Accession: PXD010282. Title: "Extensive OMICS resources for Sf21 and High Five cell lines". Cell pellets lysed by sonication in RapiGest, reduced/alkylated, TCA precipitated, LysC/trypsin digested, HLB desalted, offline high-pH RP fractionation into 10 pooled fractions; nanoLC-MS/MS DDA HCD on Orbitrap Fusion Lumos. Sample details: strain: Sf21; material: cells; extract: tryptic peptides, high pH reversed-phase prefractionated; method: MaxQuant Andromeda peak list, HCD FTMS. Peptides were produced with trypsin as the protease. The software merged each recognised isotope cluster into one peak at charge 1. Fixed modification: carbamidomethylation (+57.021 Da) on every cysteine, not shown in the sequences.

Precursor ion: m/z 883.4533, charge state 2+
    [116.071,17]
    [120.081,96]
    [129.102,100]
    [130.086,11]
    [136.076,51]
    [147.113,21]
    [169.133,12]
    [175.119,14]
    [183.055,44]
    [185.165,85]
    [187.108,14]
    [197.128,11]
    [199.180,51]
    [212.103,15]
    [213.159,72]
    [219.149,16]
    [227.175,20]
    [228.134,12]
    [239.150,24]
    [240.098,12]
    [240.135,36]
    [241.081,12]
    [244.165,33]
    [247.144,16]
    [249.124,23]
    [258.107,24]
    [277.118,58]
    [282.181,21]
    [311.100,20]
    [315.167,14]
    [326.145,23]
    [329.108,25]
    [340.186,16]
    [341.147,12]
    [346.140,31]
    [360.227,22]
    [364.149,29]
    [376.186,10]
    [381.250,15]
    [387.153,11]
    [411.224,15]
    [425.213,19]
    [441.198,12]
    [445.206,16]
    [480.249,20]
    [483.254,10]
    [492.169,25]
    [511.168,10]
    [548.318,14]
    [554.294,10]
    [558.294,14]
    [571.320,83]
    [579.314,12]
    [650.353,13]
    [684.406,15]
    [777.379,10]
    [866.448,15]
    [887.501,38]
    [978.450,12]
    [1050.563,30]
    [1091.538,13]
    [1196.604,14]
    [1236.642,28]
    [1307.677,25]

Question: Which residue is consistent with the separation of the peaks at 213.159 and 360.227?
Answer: The match is phenylalanine (F): gap 147.068, residue mass 147.068.

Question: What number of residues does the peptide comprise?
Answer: A total of 15 residues.

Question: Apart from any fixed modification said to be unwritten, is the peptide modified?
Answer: None to report.

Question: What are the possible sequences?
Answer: LVFESVLNSFEEQKP - 0.99

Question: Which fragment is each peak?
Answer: 116.071 (y1), 120.081 (imm(F)), 185.165 (a2), 213.159 (b2), 244.165 (y2), 315.167 (internal-LNS), 346.140 (internal-FES-H2O), 360.227 (b3), 364.149 (internal-FES), 376.186 (internal-VFE), 387.153 (internal-EEQ), 483.254 (y4-H2O), 558.294 (b5-H2O), 777.379 (y6), 978.450 (y8), 1091.538 (y9)

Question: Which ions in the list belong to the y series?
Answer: y1, y2, y6, y8 and y9.

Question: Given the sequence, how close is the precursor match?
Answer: Theoretical m/z 883.4540; mass error -0.8 ppm.

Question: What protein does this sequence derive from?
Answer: Uncharacterized protein LOC118278240 (LOC118278240, A0A9R0EQZ3, Spodoptera frugiperda), residues 137 to 151.